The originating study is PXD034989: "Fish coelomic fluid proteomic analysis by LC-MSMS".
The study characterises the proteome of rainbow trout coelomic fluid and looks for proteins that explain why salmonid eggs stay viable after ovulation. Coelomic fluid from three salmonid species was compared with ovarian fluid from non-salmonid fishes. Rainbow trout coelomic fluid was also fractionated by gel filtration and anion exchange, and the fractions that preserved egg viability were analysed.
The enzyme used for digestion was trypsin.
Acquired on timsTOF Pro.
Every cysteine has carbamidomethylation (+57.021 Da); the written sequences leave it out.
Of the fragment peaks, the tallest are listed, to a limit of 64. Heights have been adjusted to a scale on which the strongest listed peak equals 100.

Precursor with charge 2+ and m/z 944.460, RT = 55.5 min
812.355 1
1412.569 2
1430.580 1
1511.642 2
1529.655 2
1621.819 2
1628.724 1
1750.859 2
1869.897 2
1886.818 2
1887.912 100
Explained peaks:
1621.819,y14
1750.859,y15 +E
812.355,b7
1430.580,b12
1529.655,b13 +V
1628.724,b14 +V
1412.569,b12-18
1511.642,b13-18
1887.912,precursor
Proposed peptide: HEGPEVYVECETVVIK
Reliability: good
Calculated monoisotopic mass: 1886.9084 Da
Measured neutral mass: 1886.905 Da